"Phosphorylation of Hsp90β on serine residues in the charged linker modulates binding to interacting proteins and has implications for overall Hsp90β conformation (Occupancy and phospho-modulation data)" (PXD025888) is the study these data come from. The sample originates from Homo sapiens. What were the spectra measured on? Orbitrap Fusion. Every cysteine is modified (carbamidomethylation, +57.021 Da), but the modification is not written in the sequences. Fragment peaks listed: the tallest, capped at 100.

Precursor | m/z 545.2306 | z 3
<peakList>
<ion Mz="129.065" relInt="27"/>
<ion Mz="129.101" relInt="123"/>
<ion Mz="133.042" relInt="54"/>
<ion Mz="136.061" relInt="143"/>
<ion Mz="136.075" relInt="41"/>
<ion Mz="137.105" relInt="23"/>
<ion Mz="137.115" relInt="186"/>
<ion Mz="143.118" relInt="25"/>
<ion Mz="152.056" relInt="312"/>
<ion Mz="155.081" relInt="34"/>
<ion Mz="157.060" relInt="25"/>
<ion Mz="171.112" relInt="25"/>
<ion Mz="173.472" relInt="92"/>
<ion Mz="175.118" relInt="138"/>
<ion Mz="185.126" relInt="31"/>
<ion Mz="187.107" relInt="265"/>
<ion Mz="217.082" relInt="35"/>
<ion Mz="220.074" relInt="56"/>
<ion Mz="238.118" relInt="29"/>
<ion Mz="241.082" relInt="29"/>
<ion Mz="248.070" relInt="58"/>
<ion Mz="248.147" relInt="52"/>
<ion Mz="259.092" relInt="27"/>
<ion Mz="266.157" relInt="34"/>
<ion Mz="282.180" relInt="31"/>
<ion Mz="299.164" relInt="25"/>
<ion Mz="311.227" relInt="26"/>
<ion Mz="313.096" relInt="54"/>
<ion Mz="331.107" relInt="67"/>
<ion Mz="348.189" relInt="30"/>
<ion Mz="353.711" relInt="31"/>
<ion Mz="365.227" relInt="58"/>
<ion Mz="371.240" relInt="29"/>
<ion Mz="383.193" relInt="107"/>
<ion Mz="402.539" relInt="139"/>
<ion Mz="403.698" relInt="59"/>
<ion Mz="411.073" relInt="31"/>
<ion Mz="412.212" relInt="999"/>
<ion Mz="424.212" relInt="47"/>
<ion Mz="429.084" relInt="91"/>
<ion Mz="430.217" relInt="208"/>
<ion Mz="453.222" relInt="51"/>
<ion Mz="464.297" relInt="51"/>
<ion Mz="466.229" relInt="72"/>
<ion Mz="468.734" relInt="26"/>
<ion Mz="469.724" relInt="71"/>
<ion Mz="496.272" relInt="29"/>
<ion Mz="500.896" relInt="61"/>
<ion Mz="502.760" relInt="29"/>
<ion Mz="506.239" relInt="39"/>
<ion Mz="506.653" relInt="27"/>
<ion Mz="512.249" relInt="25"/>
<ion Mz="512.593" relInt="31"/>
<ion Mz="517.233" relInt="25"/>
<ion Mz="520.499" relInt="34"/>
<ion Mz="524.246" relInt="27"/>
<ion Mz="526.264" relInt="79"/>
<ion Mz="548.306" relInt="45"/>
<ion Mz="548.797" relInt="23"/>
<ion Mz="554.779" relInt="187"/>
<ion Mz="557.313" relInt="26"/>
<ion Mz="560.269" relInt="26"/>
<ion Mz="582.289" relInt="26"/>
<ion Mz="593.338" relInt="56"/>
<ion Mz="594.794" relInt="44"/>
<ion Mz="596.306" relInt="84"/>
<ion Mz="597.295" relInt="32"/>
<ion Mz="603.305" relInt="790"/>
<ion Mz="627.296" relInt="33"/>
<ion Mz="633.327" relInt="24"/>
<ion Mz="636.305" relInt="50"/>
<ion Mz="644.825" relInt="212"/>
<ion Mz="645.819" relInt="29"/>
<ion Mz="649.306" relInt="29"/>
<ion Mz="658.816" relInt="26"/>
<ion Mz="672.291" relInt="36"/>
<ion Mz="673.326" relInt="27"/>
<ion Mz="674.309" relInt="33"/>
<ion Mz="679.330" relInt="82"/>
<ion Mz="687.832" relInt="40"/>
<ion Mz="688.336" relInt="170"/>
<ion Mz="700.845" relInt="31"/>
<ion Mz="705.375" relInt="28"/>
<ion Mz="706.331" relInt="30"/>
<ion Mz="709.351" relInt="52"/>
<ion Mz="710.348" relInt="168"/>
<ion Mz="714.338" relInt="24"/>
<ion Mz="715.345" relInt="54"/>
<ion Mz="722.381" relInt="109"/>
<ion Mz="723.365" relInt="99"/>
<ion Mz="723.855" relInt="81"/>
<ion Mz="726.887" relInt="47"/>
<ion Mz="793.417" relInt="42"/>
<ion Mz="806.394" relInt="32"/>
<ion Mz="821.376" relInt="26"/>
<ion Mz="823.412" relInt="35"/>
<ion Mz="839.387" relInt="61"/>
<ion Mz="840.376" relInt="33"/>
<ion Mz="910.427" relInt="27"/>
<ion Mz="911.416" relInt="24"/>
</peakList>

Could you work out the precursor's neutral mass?
1632.670 Da. Working: subtract the proton mass 1.00728 from the m/z, then multiply by 3.

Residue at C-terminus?
The residue is arginine (R).

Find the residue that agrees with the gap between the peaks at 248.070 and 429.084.
With a residue mass of 181.014, threonine (T) with phosphorylation matches the gap of 181.014.

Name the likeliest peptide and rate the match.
{"CST(+79.97)PGLDPERHER": "98%"}

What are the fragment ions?
412.212 -> y6++, 603.305 -> y10++, 644.825 -> y11-H3PO4++, 554.779 -> y9++, 688.336 -> y12-H3PO4++, 402.539 -> y10+++, 175.118 -> y1, 383.193 -> internal PGLD, 429.084 -> b3, 526.264 -> y8++, 469.724 -> y7++, 331.107 -> b3-H3PO4, 403.698 -> y6-NH3++, 248.070 -> b2, 220.074 -> a2, 133.042 -> a1, 594.794 -> y10-NH3++, 823.412 -> y6, 155.081 -> internal PG, 806.394 -> y6-NH3, 411.073 -> b3-H2O, 649.306 -> internal PERHE, 143.118 -> internal GL-CO, 299.164 -> y4++, 171.112 -> internal GL